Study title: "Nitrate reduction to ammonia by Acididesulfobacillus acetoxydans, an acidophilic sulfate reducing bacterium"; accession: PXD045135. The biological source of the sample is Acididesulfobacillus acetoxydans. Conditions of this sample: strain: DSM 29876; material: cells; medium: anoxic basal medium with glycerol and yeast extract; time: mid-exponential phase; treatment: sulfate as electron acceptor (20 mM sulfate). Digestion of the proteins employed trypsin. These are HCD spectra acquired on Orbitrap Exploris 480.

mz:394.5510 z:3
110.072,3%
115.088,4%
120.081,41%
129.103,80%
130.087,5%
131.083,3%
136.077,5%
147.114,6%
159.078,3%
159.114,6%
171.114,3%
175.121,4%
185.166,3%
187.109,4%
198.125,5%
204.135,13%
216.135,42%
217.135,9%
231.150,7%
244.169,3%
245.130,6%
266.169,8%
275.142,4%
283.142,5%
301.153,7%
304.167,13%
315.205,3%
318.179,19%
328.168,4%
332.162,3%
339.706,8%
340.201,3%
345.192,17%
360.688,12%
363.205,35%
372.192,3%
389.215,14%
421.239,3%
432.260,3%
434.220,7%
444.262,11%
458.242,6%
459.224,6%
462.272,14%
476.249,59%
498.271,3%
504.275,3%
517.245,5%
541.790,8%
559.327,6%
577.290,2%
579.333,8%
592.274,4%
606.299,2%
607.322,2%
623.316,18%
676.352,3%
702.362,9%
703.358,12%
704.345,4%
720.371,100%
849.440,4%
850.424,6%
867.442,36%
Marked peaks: y1 at 147.114 | y2 at 204.135 | y3 at 318.179 | y4 at 389.215 | y5 at 476.249 | y6 at 623.316 | y7 at 720.371 | y7++ at 360.688 | y8 at 867.442 | y8++ at 434.220 | y9++ at 498.271 | y10++ at 541.790 | b2 at 187.109 | b3 at 315.205 | b4 at 462.272 | b5 at 559.327 | y1-H2O at 129.103 | y1-NH3 at 130.087 | y3-NH3 at 301.153 | y4-NH3 at 372.192 | y5-H2O at 458.242 | y5-NH3 at 459.224 | y6-NH3 at 606.299 | y7-H2O at 702.362 | y8-H2O at 849.440 | y8-NH3 at 850.424 | b4-H2O at 444.262 | b6-NH3++ at 345.192 | a2 at 159.114 | int(SA-CO) at 131.083 | int(SA) at 159.078 | int(SK-H2O) at 198.125 | int(SK) at 216.135 | int(FP-CO) at 217.135 | int(FP) at 245.130 | int(PFS) at 332.162 | int(SKF) at 363.205 | int(PFSAN) at 517.245 | imm(F) at 120.081
Putative IDs:
  VSKFPFSANGK (very high, 99%)
Monoisotopic mass: 1180.6241 Da; Mass error: +6.0 ppm; From protein: Dihydrolipoyl dehydrogenase (DEACI_0206, A0A8S0Y4F7); Precursor neutral mass: 1180.631 Da; Order not shown by the fragments: none